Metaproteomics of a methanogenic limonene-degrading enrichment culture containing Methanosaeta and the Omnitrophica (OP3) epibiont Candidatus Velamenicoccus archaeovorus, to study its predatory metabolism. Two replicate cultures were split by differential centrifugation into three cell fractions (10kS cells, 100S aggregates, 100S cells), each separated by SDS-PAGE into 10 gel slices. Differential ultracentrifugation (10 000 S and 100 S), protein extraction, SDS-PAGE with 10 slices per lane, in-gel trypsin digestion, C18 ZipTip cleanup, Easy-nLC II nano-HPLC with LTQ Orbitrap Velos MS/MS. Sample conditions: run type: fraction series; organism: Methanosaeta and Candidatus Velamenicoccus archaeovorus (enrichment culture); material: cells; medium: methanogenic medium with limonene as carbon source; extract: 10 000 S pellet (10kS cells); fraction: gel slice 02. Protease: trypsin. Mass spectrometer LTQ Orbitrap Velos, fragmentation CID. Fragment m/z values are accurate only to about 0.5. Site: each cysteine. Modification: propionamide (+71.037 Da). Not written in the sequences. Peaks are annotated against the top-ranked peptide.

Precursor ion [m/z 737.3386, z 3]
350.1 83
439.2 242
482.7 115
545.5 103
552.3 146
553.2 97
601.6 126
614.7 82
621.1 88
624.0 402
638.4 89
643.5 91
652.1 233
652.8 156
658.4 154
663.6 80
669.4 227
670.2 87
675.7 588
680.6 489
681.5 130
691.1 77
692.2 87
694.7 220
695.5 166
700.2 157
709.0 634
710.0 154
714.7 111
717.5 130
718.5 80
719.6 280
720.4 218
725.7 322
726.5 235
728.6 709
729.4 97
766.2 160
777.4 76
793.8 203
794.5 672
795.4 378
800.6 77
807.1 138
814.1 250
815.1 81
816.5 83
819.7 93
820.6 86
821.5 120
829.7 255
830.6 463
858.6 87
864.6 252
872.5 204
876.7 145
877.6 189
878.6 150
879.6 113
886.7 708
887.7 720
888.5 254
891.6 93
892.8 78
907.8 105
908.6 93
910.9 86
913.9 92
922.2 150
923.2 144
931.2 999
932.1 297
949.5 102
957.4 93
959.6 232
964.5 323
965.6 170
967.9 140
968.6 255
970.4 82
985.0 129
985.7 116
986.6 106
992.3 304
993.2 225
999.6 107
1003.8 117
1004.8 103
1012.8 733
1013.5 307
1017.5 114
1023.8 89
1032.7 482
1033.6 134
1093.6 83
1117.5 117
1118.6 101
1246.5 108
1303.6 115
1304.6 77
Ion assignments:
y3 +YEK: 439.2
y4 +I: 552.3
y5 +Q: 680.6
y6 +N: 794.5
y8 +GL: 964.5
y9 +E: 1093.6
y13++: 814.1
y14++ +F: 887.7
y15++ +S: 931.2
y16++ +Y: 1012.8
y16+++: 675.7
b3 +DAY: 350.1
b8: 970.4
b9 +F: 1117.5
b10 +E: 1246.5
b10++: 624.0
b11 +G: 1303.6
b12++ +L: 709.0
b13++ +N: 766.2
b15++ +QI: 886.7
b17++ +YE: 1032.7
y6-NH3: 777.4
y10++ or y15+++: 621.1
y5 13C: 681.5
y6 13C: 795.4
y8 13C: 965.6
b9 13C: 1118.6
b11 13C: 1304.6
Assignment: DAYSFDRDFEGLNQIYEK
Match probability: 0.99
Mass error: -1.1 ppm; Share of listed intensity explained: 44%; Cleavages seen: 13 of 17; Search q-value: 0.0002; Precursor neutral mass: 2208.994 Da